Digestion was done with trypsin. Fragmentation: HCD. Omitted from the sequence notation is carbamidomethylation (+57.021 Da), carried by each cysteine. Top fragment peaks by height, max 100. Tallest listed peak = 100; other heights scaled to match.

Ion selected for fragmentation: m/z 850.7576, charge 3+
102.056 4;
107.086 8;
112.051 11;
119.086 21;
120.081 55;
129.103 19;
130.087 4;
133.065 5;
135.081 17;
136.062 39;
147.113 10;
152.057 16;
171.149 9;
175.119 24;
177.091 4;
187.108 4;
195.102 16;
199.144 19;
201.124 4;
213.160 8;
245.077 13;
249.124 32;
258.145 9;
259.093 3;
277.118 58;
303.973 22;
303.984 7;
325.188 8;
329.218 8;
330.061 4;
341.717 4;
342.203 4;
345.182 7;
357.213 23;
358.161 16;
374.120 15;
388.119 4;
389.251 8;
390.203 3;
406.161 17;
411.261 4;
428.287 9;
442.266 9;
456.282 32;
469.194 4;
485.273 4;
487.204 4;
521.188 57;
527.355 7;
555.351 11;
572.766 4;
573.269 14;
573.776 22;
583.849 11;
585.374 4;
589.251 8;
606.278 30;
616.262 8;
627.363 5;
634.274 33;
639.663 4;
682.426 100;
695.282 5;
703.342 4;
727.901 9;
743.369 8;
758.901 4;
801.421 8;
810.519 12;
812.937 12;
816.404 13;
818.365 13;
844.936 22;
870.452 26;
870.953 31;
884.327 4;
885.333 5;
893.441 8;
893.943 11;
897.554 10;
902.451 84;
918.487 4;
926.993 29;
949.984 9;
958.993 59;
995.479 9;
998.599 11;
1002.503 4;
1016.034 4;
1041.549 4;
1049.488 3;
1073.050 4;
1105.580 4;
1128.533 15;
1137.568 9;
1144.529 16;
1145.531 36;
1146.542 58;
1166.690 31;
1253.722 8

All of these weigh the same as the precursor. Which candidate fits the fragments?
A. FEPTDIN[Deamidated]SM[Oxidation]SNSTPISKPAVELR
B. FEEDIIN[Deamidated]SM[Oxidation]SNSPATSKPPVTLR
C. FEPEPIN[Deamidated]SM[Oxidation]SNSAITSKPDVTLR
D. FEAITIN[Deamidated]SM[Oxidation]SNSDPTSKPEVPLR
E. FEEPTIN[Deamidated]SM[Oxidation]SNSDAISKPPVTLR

Candidate B: FEEDIIN[Deamidated]SM[Oxidation]SNSPATSKPPVTLR. Ion matches (b and y): 5 for A, 23 for B, 4 for C, 3 for D and 11 for E.

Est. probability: 99%
Fragment ions:
y1: 175.119
y3: 389.251
y5: 585.374
y6: 682.426
y6++: 341.717
y7: 810.519
y8: 897.554
y9: 998.599
y11: 1166.690
y11++: 583.849
y12: 1253.722
y12++: 627.363
y14++: 727.901
y15++: 801.421
y16++: 844.936
y17++: 902.451
y18++: 958.993
y20++: 1073.050
y21++: 1137.568
b2: 277.118
b3: 406.161
b4: 521.188
b5: 634.274
y16-CH4SO++: 812.937
y17-CH4SO++: 870.452
y17-H2O++: 893.441
y17-NH3++: 893.943
y18-CH4SO++: 926.993
y18-H2O++: 949.984
b5-H2O: 616.262
a2: 249.124
a5: 606.278
internal VT: 201.124
internal ED: 245.077
internal EE: 259.093
internal DII: 342.203
internal EDI: 358.161
internal EED: 374.120
internal PVTL: 411.261
internal PATSK: 485.273
internal EEDI: 487.204
imm(E): 102.056
imm(F): 120.081
y17-CH4SO++ iso1: 870.953